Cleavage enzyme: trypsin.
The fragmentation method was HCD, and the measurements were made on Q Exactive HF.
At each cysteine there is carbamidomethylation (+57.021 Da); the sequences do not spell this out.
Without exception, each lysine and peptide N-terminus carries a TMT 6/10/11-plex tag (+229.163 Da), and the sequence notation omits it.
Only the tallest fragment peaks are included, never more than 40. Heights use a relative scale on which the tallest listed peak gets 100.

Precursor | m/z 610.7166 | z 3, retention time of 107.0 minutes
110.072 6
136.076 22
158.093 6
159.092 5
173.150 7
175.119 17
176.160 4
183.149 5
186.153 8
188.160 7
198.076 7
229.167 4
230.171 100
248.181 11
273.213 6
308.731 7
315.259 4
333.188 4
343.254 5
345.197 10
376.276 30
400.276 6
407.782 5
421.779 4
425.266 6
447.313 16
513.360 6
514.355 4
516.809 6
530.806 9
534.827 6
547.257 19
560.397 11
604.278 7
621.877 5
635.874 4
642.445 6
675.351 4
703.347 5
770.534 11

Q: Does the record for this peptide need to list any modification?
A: No, none.

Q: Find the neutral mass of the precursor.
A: 1829.128 Da, the result of (m/z minus 1.00728) times 3.

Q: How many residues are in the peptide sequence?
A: A total of 11 residues.

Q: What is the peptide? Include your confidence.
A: DSDGVKPILAK (confident, 99%)

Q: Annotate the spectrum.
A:
y(1) 376.28
y(2) 447.31
y(3) 560.40
y(5) 770.53
y(8)^2+ 642.45
b(1) 345.20
b(3) 547.26
b(4) 604.28
b(5) 703.35
b(6)^2+ 530.81
b(8)^2+ 635.87
a(5) 675.35
internal GVK 514.36
intact tag 230.17

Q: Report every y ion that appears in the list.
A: y1, y2, y3, y5 and y8.

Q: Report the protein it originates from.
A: Opine dehydrogenase domain-containing protein (EMIHUDRAFT_465316, R1BJG6), residues 167 to 177; it is shared, with other genes numbering 2.

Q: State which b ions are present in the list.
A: b1, b3, b4, b5, b6 and b8.

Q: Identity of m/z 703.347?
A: The ion at m/z 703.347 is b(5), corresponding to the first 5 residues (DSDGV), charge 1+.